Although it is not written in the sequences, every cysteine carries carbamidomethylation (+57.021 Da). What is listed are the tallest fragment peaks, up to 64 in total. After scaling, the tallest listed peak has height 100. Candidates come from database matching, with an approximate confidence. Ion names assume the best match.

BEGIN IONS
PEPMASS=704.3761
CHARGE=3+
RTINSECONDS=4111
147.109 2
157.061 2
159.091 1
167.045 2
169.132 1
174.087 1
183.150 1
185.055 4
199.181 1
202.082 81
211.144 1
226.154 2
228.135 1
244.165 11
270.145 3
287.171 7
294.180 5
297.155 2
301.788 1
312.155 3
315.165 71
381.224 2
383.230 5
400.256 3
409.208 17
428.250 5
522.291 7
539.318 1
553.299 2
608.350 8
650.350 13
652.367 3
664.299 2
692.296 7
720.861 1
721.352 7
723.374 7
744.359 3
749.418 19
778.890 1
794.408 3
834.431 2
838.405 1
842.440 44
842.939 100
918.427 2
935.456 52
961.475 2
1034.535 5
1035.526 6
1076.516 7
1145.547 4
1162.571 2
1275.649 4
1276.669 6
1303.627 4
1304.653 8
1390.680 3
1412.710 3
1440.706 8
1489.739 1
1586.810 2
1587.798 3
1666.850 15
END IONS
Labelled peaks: a2 174.087; int(IP-CO) 183.150; b2-NH3 185.055; b2 202.082; int(IP) 211.144; y2-H2O 226.154; int(NL) 228.135; y2 244.165; a3 287.171; int(PPV) 294.180; b3-H2O 297.155; int(PVD) 312.155; b3 315.165; y3 381.224; a4 400.256; int(PPVD) 409.208; b4 428.250; int(PPVDL) 522.291; int(PVDLQ) 553.299; y5 608.350; int(PPVDLQ) 650.350; int(PVDLQV) 652.367; int(PDDLNH) 692.296; y6 723.374; y7 838.405; y15++ 842.440; y8-NH3 918.427; y8 935.456; y9 1034.535; y10-NH3 1145.547; y10 1162.571; y11 1275.649; y12 1390.680; y13 1489.739; y14 1586.810; y15-NH3 1666.850
What it could be: {"SNLIPPVDLQVPDDLNHPK": "99%"}
Modifications: none
Theoretical neutral mass: 2110.1059 Da
Intensity explained: 66%
Bonds covered: 15 of 18
Source protein: Nuclear pore complex protein (SMACR_08474, A0A8S8ZLP7)
Residues: 486-504
Organism: Sordaria macrospora
Neutral mass: 2110.106 Da

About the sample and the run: The sample comes from Sordaria macrospora. Conditions of this sample: strain: R19027 (wild type); genotype: wild type; genome: PRJNA391581; material: mycelium; time: 7 days; medium: BMM liquid medium; method: trypsin digestion, pH 8. The sample was digested using trypsin.